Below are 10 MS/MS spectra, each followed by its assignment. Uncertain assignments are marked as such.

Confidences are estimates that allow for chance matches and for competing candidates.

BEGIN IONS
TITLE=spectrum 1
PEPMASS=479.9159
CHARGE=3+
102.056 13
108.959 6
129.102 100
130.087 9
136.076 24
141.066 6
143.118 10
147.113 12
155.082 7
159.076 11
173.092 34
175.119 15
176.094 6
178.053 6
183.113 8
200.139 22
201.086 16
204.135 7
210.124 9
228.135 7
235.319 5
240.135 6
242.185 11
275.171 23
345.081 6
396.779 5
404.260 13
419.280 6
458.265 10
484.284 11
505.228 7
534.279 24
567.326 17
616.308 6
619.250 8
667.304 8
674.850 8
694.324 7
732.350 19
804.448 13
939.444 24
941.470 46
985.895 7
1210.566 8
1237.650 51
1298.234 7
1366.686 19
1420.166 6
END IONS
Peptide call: AEGLKED[+57.0215]AYTKR, toss-up / AEGLKE[+57.0215]DAYTKR, long shot
Peak labels (first sequence): 102.056 = Imm-E, 136.076 = Imm-Y, 173.092 = a2, 175.119 = y1, 201.086 = b2, 404.260 = y3, 534.279 = y8++, 567.326 = y4, 674.850 = y11-H2O++, 939.444 = y7, 1237.650 = y10, 1366.686 = y11

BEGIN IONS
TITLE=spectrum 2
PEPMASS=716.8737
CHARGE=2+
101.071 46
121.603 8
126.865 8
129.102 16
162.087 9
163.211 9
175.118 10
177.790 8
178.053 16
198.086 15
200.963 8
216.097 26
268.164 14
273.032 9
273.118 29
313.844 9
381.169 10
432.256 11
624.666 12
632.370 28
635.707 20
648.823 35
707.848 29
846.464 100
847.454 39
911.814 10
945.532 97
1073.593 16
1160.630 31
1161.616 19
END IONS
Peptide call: SGQSQVS[+27.9949]VSLSGIR, very likely
Peak labels: 101.071 = Imm-Q, 175.118 = y1, 198.086 = int. QS-H2O, 216.097 = int. QS, 273.118 = b3, 432.256 = y4, 632.370 = y6, 846.464 = y8, 945.532 = y9, 1073.593 = y10, 1160.630 = y11

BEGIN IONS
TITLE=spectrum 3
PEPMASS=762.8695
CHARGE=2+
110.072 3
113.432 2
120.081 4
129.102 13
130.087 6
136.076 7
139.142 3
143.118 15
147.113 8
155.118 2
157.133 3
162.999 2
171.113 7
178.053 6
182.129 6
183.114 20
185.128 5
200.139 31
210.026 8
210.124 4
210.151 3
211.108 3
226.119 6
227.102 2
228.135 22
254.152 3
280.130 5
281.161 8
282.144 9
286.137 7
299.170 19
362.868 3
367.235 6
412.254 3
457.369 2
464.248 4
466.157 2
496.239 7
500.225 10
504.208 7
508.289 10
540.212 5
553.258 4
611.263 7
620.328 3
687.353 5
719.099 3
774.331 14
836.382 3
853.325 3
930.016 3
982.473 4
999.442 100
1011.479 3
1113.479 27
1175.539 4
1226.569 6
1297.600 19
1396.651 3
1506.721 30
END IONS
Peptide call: QVALNPQYDYE[+57.0215]K, likely
Peak labels: 129.102 = y1-H2O, 130.087 = y1-NH3, 136.076 = Imm-Y, 143.118 = int. VA-CO, 147.113 = y1, 157.133 = int. AL-CO, 171.113 = int. VA, 185.128 = int. AL, 200.139 = a2, 210.124 = b2-H2O, 211.108 = b2-NH3, 226.119 = int. PQ, 228.135 = b2, 281.161 = b3-H2O, 282.144 = b3-NH3, 299.170 = b3, 412.254 = b4, 496.239 = y3, 500.225 = y7++, 504.208 = int. PQYD, 508.289 = b5-H2O, 611.263 = y4, 774.331 = y5, 999.442 = y7, 1011.479 = b9-H2O, 1113.479 = y8, 1175.539 = b10-NH3, 1226.569 = y9, 1297.600 = y10, 1396.651 = y11

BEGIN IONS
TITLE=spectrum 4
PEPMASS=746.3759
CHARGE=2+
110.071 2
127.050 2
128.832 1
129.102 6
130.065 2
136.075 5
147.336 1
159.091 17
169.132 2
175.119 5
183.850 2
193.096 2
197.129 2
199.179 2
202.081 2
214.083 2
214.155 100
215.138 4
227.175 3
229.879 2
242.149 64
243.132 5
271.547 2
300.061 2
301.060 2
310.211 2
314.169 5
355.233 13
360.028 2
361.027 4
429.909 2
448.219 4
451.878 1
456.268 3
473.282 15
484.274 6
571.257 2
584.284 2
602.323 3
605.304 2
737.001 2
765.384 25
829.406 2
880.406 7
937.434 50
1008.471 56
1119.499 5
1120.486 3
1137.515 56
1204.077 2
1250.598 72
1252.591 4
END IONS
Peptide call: [+57.0215]-ALLEAGDYEGLQR, likely
Peak labels: 136.075 = Imm-Y, 175.119 = y1, 199.179 = int. LL-CO, 214.155 = a2, 215.138 = int. LE-CO, 227.175 = int. LL, 242.149 = b2, 243.132 = int. LE, 314.169 = int. LEA, 355.233 = b3, 473.282 = y4, 484.274 = b4, 602.323 = y5, 765.384 = y6, 880.406 = y7, 937.434 = y8, 1008.471 = y9, 1119.499 = y10-H2O, 1120.486 = y10-NH3, 1137.515 = y10, 1250.598 = y11

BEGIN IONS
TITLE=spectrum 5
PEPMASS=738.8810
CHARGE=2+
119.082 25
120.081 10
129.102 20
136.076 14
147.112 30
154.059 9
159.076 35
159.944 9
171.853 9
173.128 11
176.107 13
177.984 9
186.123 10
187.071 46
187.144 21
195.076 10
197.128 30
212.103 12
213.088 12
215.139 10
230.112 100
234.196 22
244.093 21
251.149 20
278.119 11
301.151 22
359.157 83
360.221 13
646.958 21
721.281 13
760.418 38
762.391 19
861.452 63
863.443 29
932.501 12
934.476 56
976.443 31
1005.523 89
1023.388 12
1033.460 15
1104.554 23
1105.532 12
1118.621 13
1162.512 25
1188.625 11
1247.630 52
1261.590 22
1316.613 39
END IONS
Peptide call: TQEIAATS[+27.9949]STVNVK, long shot / TQEIAATSS[+27.9949]TVNVK, long shot / TQEIAATSST[+27.9949]VNVK, long shot
Peak labels (first sequence): 129.102 = y1-H2O, 147.112 = y1, 212.103 = b2-H2O, 213.088 = b2-NH3, 230.112 = b2, 359.157 = b3, 360.221 = y3, 762.391 = y7, 863.443 = y8, 934.476 = y9, 1005.523 = y10, 1118.621 = y11, 1247.630 = y12

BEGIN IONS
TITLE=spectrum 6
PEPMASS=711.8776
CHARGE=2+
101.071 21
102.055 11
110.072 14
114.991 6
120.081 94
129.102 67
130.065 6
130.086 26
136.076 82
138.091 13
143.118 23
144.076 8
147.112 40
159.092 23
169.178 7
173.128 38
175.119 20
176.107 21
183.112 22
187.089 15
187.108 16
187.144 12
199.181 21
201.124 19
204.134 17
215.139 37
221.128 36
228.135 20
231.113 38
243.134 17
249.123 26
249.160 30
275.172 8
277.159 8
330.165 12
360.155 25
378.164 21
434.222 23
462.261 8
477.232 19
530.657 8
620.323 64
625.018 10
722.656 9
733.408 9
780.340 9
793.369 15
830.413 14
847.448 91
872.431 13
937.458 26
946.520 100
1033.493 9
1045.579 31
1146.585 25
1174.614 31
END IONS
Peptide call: FTEVVNLGTTS[+27.9949]VK, toss-up / FTEVVNLGTT[+27.9949]SVK, long shot / FTEVVNLGT[+27.9949]TSVK, long shot
Peak labels (first sequence): 102.055 = Imm-E, 120.081 = Imm-F, 129.102 = y1-H2O, 130.086 = y1-NH3, 147.112 = y1, 221.128 = a2, 228.135 = int. NL, 231.113 = b2-H2O, 249.123 = b2, 330.165 = int. TEV, 360.155 = b3-H2O, 378.164 = b3, 462.261 = y4, 477.232 = b4, 620.323 = y6, 733.408 = y7, 830.413 = y8-NH3, 847.448 = y8, 946.520 = y9, 1045.579 = y10, 1174.614 = y11

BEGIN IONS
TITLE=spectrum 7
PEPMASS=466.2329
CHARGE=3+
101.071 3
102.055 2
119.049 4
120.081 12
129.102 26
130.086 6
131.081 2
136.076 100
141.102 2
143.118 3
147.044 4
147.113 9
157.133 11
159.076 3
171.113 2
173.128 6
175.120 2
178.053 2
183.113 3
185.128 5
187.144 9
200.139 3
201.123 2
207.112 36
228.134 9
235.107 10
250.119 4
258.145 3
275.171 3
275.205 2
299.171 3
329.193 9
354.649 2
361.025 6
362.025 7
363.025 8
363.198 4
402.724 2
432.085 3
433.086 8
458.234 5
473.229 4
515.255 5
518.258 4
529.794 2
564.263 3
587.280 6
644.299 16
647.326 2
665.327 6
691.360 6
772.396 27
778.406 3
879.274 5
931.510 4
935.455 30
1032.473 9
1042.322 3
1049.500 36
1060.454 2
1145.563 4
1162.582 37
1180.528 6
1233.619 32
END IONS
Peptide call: YALNYKEE[+57.0215]GPR, long shot / YALNYKE[+57.0215]EGPR, long shot
Peak labels (first sequence): 102.055 = Imm-E, 136.076 = Imm-Y, 157.133 = int. AL-CO, 175.120 = y1, 185.128 = int. AL, 200.139 = int. LN-CO, 207.112 = a2, 228.134 = int. LN, 235.107 = b2, 258.145 = int. KE, 299.171 = int. ALN, 329.193 = y3, 515.255 = y4, 644.299 = y5, 772.396 = y6, 935.455 = y7, 1032.473 = y8-NH3, 1049.500 = y8, 1145.563 = y9-NH3, 1162.582 = y9, 1233.619 = y10

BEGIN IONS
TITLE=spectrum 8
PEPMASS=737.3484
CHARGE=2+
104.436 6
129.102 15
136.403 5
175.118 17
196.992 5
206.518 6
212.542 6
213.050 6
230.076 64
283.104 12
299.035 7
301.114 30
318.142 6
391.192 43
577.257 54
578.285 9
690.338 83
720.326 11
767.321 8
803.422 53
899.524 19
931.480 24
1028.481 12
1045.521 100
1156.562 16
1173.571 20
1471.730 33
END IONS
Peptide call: DNAQNQLLE[+57.0215]SER, likely
Peak labels: 175.118 = y1, 213.050 = b2-NH3, 230.076 = b2, 283.104 = b3-H2O, 301.114 = b3, 391.192 = y3, 577.257 = y4, 578.285 = y9-H2O++, 690.338 = y5, 767.321 = b7-NH3, 803.422 = y6, 931.480 = y7, 1045.521 = y8, 1156.562 = y9-NH3, 1173.571 = y9

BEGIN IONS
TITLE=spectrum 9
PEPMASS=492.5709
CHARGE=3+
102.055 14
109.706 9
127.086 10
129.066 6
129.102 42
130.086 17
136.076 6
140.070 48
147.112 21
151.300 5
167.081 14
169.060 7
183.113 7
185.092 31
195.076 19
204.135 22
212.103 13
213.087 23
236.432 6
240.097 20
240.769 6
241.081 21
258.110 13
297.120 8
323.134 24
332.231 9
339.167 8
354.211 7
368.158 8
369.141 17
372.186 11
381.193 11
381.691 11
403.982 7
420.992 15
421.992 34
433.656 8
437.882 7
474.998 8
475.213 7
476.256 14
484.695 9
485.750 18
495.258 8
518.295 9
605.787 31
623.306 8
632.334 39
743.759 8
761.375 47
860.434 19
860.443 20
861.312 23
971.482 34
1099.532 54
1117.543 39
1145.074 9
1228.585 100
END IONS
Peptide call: ETQEQVENE[+57.0215]GKK, likely / ETQEQVENEGK[+57.0215]K, long shot
Peak labels (first sequence): 102.055 = a1, 129.102 = y1-H2O, 130.086 = y1-NH3, 147.112 = y1, 213.087 = b2-H2O, 240.097 = int. QE-H2O, 258.110 = int. QE, 332.231 = y3, 372.186 = y6-H2O++, 381.193 = y6++, 485.750 = y8-H2O++, 518.295 = y4, 623.306 = y10++, 632.334 = y5, 761.375 = y6, 860.443 = y7, 971.482 = y8-NH3, 1099.532 = y9-H2O, 1117.543 = y9, 1228.585 = y10-NH3

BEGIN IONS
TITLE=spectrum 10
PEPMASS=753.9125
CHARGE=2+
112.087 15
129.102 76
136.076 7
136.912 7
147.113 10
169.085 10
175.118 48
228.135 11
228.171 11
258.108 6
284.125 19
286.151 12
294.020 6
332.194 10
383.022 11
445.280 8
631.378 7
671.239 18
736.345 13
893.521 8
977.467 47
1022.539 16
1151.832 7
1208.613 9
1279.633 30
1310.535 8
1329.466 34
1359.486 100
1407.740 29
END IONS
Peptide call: VKAE[+57.0215]EYVSVLGQK, likely / VKAEE[+57.0215]YVSVLGQK, long shot
Peak labels (first sequence): 129.102 = y1-H2O, 136.076 = Imm-Y, 147.113 = y1, 228.171 = b2, 332.194 = y3, 445.280 = y4, 631.378 = y6, 893.521 = y8, 1022.539 = y9, 1208.613 = y10, 1279.633 = y11, 1407.740 = y12

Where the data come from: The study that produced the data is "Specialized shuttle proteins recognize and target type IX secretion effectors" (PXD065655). Sampled organism(s): Flavobacterium johnsoniae. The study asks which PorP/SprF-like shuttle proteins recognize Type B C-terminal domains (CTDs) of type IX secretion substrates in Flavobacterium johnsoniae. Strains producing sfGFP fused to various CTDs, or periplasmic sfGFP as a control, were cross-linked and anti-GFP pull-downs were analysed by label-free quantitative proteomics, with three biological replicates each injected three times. For digestion, trypsin was used. Instrument of acquisition: Q Exactive Plus. The software merged each recognised isotope cluster into one peak at charge 1.